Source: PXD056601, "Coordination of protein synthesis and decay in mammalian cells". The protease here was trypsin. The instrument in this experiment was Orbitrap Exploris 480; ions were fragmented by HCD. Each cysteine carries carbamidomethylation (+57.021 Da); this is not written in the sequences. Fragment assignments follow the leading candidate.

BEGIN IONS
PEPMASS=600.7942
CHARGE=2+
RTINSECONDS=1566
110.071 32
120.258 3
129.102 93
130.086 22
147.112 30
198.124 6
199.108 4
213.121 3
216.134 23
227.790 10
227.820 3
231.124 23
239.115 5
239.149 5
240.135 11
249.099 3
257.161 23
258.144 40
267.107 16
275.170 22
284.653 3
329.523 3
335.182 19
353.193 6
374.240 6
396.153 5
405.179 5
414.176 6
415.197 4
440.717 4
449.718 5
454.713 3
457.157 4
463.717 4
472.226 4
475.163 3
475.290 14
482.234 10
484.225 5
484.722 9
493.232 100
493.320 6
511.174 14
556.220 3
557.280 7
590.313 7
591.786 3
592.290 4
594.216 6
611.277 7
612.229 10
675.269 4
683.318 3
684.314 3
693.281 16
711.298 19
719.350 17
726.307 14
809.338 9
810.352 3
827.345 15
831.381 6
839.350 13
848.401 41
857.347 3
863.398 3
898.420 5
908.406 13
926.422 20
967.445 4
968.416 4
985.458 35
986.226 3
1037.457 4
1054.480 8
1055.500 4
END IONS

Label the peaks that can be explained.
147.11 = y1 +K; 275.17 = y2 +Q; 374.24 = y3 +V; 475.29 = y4 +T; 590.31 = y5 +D; 719.35 = y6 +E; 848.40 = y7 +E; 985.46 = y8 +H; 493.23 = y8++; 557.28 = y9++ +K; 216.13 = b2 +SK; 353.19 = b3 +H; 482.23 = b4 +E; 611.28 = b5 +E; 726.31 = b6 +D; 827.35 = b7 +T; 414.18 = b7++; 926.42 = b8 +V; 463.72 = b8++; 1054.48 = b9 +Q; 129.10 = y1-H2O; 130.09 = y1-NH3; 257.16 = y2-H2O; 258.14 = y2-NH3; 831.38 = y7-NH3; 967.45 = y8-H2O; 484.23 = y8-H2O++; 484.72 = y8-NH3++; 198.12 = b2-H2O; 199.11 = b2-NH3; 335.18 = b3-H2O; 809.34 = b7-H2O; 405.18 = b7-H2O++; 908.41 = b8-H2O; 454.71 = b8-H2O++; 1037.46 = b9-NH3; 898.42 = a8; 591.79 = p-H2O++; 592.29 = p-NH3++; 239.12 = int(HE-CO); 249.10 = int(HE-H2O); 267.11 = int(HE); 396.15 = int(HEE); 475.16 = int(EEDT); 511.17 = int(HEED); 110.07 = immonium H

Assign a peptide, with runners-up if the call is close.
SKHEEDTVQK (prob. 99%)

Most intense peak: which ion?
The ion y8++ gives the peak at m/z 493.232; it corresponds to the last 8 residues (HEEDTVQK), charge 2+.

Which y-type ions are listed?
y1, y2, y3, y4, y5, y6, y7, y8 and y9.

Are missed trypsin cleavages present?
1 left uncut: after K2.

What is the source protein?
Rab3 GTPase-activating protein non-catalytic subunit (Rab3gap2, Q8BMG7), residues 352 to 361.